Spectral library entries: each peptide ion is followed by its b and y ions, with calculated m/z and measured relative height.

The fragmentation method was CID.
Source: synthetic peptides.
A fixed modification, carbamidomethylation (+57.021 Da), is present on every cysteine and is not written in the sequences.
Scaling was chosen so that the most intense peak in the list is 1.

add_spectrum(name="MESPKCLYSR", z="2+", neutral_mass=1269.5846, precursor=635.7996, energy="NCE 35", Mz=[261.090,262.151,287.139,348.122,367.154,413.716,425.214,445.175,462.242,505.758,538.298,548.744,570.279,573.270,698.329,733.301,826.424,846.385,923.477,1009.448,1010.509,1096.480,1139.551], relInt=[0.09,0.05,0.01,0.10,0.01,0.19,0.07,0.01,0.40,1.00,0.11,0.05,0.11,0.05,0.33,0.03,0.07,0.03,0.41,0.03,0.18,0.03,0.03], annotation=["b2","y2","b5²⁺","b3","b6²⁺","y6²⁺","y3","b4","y7²⁺","y8²⁺","y4","b9²⁺","y9²⁺","b5","y5","b6","y6","b7","y7","b8","y8","b9","y9"])

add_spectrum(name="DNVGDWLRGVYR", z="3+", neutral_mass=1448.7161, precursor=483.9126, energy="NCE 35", Mz=[175.119,219.129,230.077,247.640,325.690,329.146,338.182,382.232,386.167,437.251,475.272,478.733,494.272,501.194,507.244,532.785,556.778,561.296,610.830,638.309,650.373,667.852,687.273,763.457,800.357,949.537,1112.548], relInt=[0.04,0.01,0.25,0.01,0.06,0.13,0.05,0.08,0.03,0.04,0.09,0.01,0.04,0.08,0.01,0.15,0.01,1.00,0.39,0.03,0.01,0.02,0.02,0.01,0.01,0.01,0.01], annotation=["y1","y3²⁺","b2","y4²⁺","y5²⁺","b3","y2","y6²⁺","b4","y3","y7²⁺","b8²⁺","y4","b5","b9²⁺","y8²⁺","b10²⁺","y9²⁺","y10²⁺","b11²⁺","y5","y11²⁺","b6","y6","b7","y7","b10"])

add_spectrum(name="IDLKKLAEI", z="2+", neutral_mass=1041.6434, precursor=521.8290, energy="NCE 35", Mz=[229.118,261.145,287.184,299.700,332.182,342.202,351.231,356.242,391.760,407.773,445.266,456.282,465.287,470.297,573.361,598.392,701.456,711.476,782.513,814.540,911.556,929.567], relInt=[0.09,0.02,0.01,0.01,0.01,0.06,0.05,0.01,0.01,1.00,0.01,0.17,0.58,0.01,0.12,0.02,0.15,0.04,0.06,0.12,0.04,0.04], annotation=["b2","y2","y5²⁺","b5²⁺","y3","b3","y6²⁺","b6²⁺","b7²⁺","y7²⁺","y4","b8²⁺","y8²⁺","b4","y5","b5","y6","b6","b7","y7","b8","y8"])

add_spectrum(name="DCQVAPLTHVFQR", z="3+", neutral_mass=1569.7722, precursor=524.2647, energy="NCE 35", Mz=[152.092,175.119,225.627,275.161,276.065,303.178,343.690,394.214,404.123,450.246,450.756,503.192,511.740,534.801,549.314,561.274,574.229,584.335,634.808,648.365,671.282,686.373,698.838,728.380,784.366,787.421,885.413,900.505,997.558,1022.472,1068.595,1121.541,1167.663], relInt=[0.01,0.01,0.01,0.01,0.33,0.01,0.02,0.03,0.21,0.07,0.07,0.33,0.01,1.00,0.04,0.01,0.10,0.81,0.01,1.00,0.02,0.04,0.01,0.01,0.01,0.04,0.01,0.02,0.02,0.01,0.01,0.01,0.01], annotation=["y2²⁺","y1","y3²⁺","y4²⁺","b2","y2","y5²⁺","y6²⁺","b3","y3","y7²⁺","b4","b9²⁺","y9²⁺","y4","b10²⁺","b5","y10²⁺","b11²⁺","y11²⁺","b6","y5","b12²⁺","y12²⁺","b7","y6","b8","y7","y8","b9","y9","b10","y10"])

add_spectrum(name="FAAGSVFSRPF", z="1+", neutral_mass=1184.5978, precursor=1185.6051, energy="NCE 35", Mz=[347.171,419.240,434.203,506.272,533.272,653.341,680.340,752.409,767.372,839.441,896.462,923.473,967.500,1020.526,1038.537], relInt=[0.01,0.02,0.02,0.03,0.03,0.04,0.02,0.05,0.02,0.03,0.08,1.00,0.07,0.14,0.78], annotation=["b4","y3","b5","y4","b6","y5","b7","y6","b8","y7","y8","b9","y9","b10","y10"])

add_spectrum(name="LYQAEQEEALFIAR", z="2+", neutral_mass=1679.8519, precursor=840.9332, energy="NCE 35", Mz=[246.156,277.155,359.240,405.213,476.250,506.309,538.790,603.312,605.293,619.393,638.830,690.430,702.859,733.352,784.391,819.472,862.394,948.515,991.437,1062.474,1076.573,1175.558,1205.616,1276.653,1322.626,1404.712,1435.710,1506.747,1567.775], relInt=[0.09,0.04,0.33,0.13,0.10,1.00,0.01,0.01,0.15,0.39,0.01,0.35,0.52,0.14,0.09,0.40,0.11,0.52,0.14,0.26,0.61,0.56,0.41,0.54,0.35,0.08,0.24,0.07,0.01], annotation=["y2","b2","y3","b3","b4","y4","y9²⁺","y10²⁺","b5","y5","y11²⁺","y6","y12²⁺","b6","y13²⁺","y7","b7","y8","b8","b9","y9","b10","y10","y11","b11","y12","b12","b13","y13"])

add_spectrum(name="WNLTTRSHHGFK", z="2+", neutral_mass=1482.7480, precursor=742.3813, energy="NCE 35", Mz=[294.181,301.130,351.203,386.709,414.214,430.225,485.254,488.262,515.261,535.778,567.284,592.320,595.794,616.309,625.320,649.342,669.329,712.353,772.410,859.442,868.454,969.501,996.501,1070.549,1133.560,1183.633,1190.581,1297.676,1337.650], relInt=[0.07,0.09,0.27,0.01,0.04,0.01,0.01,0.28,0.01,0.05,0.21,0.14,0.34,0.02,0.07,0.11,1.00,0.14,0.11,0.09,0.04,0.12,0.63,0.13,0.40,0.07,0.09,0.01,0.02], annotation=["y2","b2","y3","b6²⁺","b3","b7²⁺","y8²⁺","y4","b4","y9²⁺","b9²⁺","y10²⁺","b10²⁺","b5","y5","y11²⁺","b11²⁺","y6","b6","b7","y7","y8","b8","y9","b9","y10","b10","y11","b11"])

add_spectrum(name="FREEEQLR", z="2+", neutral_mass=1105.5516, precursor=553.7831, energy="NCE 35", Mz=[175.119,281.635,288.203,304.177,337.677,346.156,402.198,410.185,416.262,433.219,466.727,480.249,545.304,562.262,674.347,691.305,803.389,819.363,932.447,959.490], relInt=[0.16,0.01,0.10,0.15,0.01,0.02,0.01,0.03,0.52,0.11,0.02,0.07,1.00,0.28,0.32,0.51,0.76,0.39,0.40,0.01], annotation=["y1","b4²⁺","y2","b2","y5²⁺","b5²⁺","y6²⁺","b6²⁺","y3","b3","b7²⁺","y7²⁺","y4","b4","y5","b5","y6","b6","b7","y7"])

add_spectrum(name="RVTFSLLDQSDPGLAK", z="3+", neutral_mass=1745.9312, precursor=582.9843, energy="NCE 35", Mz=[166.121,218.150,243.158,256.177,296.166,300.671,331.234,352.708,357.224,388.255,408.217,409.250,465.730,466.764,485.308,504.293,522.272,530.793,574.309,591.325,600.335,631.822,680.349,687.367,695.864,704.409,708.859,746.388,765.402,800.920,815.426,817.493,930.453,932.520,1043.537,1060.579,1147.611,1156.621,1243.653,1262.638], relInt=[0.01,0.19,0.09,0.02,0.02,0.01,0.04,0.09,0.10,0.04,0.29,0.84,0.57,0.59,0.58,0.12,0.41,0.80,0.60,0.11,0.64,0.62,0.04,0.91,0.04,1.00,0.05,0.04,0.87,0.48,0.40,0.74,0.44,0.32,0.02,0.01,0.01,0.01,0.01,0.03], annotation=["y3²⁺","y2","y5²⁺","b2","b5²⁺","y6²⁺","y3","b6²⁺","b3","y4","y8²⁺","b7²⁺","y9²⁺","b8²⁺","y5","b4","y10²⁺","b9²⁺","b10²⁺","b5","y6","b11²⁺","b12²⁺","y7","y13²⁺","b6","b13²⁺","y14²⁺","b14²⁺","b15²⁺","y8","b7","y9","b8","y10","b9","b10","y11","y12","b11"])